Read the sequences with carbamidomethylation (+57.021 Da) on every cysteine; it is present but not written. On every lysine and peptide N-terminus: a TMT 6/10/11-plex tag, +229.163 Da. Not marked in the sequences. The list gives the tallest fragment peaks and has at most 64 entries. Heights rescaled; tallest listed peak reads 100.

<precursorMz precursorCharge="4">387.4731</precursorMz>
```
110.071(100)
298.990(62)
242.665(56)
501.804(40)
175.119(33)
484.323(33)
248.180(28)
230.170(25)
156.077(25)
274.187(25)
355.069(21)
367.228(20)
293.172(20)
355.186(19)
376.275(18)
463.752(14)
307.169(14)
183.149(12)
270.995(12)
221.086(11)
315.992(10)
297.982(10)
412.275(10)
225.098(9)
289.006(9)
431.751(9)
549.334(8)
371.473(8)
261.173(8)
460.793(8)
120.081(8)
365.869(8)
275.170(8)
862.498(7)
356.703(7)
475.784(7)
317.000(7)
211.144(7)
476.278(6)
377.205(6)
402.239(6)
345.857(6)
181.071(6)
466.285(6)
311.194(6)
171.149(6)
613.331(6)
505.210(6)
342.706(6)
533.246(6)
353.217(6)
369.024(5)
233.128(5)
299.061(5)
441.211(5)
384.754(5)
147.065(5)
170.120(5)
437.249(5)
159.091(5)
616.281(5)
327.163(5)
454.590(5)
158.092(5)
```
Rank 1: M(+15.99)VHVVDHPLVR, probability 99%
Mods: oxidation on M1
Molecular formula: C66[13C]4H116N19[15N]O17S
Calculated monoisotopic mass: 1545.8653 Da
Precursor mass error: -1.3 ppm
Intensity explained: 44%
Source protein: Uracil phosphoribosyltransferase (upp, A0A6P1ZEZ9)
Location: 1-11
Observed mass: 1545.863 Da
Order not fixed by the main ion series: V5-D6, P8-L9
Labelled peaks: 110.071 immonium H; 158.092 y_1-NH3; 175.119 y_1; 230.170 intact tag; 242.665 y_4²⁺; 274.187 y_2; 307.169 b_3²⁺; 311.194 y_5²⁺; 355.186 b_7³⁺; 356.703 b_4²⁺; 371.473 precursor-CH4SO⁴⁺; 377.205 b_1; 412.275 b_2-CH4SO; 463.752 b_6²⁺; 476.278 b_2; 484.323 y_4; 549.334 b_3-CH4SO; 613.331 b_3; 862.498 b_6-CH4SO

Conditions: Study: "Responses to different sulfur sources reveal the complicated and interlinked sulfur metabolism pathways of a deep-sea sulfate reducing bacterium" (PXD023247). Sample from Oceanidesulfovibrio marinus. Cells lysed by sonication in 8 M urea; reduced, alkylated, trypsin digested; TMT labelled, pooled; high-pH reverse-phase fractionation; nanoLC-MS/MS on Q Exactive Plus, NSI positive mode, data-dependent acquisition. Experimental condition: run type: fraction series; strain: CS1; material: cells. Enzyme used for proteolysis: trypsin. Data were collected with HCD fragmentation on Q Exactive Plus.